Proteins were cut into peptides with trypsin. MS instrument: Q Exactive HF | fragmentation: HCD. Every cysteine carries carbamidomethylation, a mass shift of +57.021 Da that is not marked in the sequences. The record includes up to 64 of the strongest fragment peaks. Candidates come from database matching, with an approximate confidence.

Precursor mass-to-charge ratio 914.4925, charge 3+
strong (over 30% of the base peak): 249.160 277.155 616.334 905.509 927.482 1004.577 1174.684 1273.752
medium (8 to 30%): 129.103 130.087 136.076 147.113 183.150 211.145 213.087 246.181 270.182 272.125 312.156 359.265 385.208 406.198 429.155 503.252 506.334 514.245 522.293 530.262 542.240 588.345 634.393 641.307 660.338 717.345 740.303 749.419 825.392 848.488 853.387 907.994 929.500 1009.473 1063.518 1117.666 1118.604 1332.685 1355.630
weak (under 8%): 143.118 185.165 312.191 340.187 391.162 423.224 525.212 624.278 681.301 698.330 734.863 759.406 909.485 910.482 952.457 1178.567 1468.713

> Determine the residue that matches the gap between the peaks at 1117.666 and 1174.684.
gap=57.018; residue=glycine (G); residue mass=57.021

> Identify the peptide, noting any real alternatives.
YIEPIPDVPCGNIVGLVGVDQFLVK
Estimated probability: 99%
Also possible: none found

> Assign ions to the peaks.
[(147.113, "y1 +K"), (246.181, "y2 +V"), (359.265, "y3 +L"), (506.334, "y4 +F"), (634.393, "y5 +Q"), (749.419, "y6 +D"), (848.488, "y7 +V"), (905.509, "y8 +G"), (1004.577, "y9 +V"), (1117.666, "y10 +L"), (1174.684, "y11 +G"), (1273.752, "y12 +V"), (907.994, "y17++"), (277.155, "b2 +YI"), (406.198, "b3 +E"), (503.252, "b4 +P"), (616.334, "b5 +I"), (927.482, "b8 +PDV"), (1355.630, "b12"), (1468.713, "b13 +I"), (129.103, "y1-H2O"), (130.087, "y1-NH3"), (249.160, "a2"), (183.150, "int. PI-CO"), (211.145, "int. PI"), (213.087, "int. PD"), (270.182, "int. IVG"), (272.125, "int. GVD"), (312.156, "int. PDV"), (340.187, "int. IEP"), (391.162, "int. DQF"), (423.224, "int. PIPD"), (429.155, "int. PCGN"), (522.293, "int. PIPDV"), (542.240, "int. PCGNI"), (641.307, "int. PCGNIV"), (136.076, "Imm-Y")]